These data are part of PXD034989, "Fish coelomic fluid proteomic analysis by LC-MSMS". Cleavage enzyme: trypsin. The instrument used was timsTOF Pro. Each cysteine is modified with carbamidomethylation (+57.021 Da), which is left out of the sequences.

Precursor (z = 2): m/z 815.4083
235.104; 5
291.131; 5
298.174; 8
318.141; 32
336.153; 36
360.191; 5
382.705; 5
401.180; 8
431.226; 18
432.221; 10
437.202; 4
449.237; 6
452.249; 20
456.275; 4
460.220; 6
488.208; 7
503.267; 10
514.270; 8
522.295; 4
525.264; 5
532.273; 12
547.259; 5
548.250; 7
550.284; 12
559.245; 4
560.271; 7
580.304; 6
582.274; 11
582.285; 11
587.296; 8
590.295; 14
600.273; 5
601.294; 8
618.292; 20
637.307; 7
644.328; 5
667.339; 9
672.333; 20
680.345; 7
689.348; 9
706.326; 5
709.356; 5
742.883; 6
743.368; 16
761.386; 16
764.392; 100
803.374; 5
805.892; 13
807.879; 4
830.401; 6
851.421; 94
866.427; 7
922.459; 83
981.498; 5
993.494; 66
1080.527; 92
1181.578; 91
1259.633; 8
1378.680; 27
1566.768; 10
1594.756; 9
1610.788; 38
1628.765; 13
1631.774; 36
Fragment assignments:
y4: 452.249
y5 +Q: 580.304
y6 +S: 667.339
y7 +P: 764.392
y8 +S: 851.421
y9 +A: 922.459
y10 +A: 993.494
y11 +S: 1080.527
y12 +T: 1181.578
b2 +SF: 235.104
b3 +T: 336.153
b4 +L: 449.237
b5 +T: 550.284
b9: 866.427
y12-H2O^2: 582.285
y14-H2O^2: 689.348
b3-H2O: 318.141
b4-H2O: 431.226
b5-H2O: 532.273
b8-H2O: 761.386
internal-PSQF: 460.220
Sequence: SFTLTSAASPSQFASK (99%)
Molecular formula: C72H112N18O25; Monoisotopic mass: 1628.8046 Da; Explained intensity: 64%; Cleavages seen: 11 of 15; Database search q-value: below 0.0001; Source protein: Uncharacterized protein LOC113055910 (LOC113055910, A0A6P6L3I6); Order taken from the database: S1-F2, F13-K16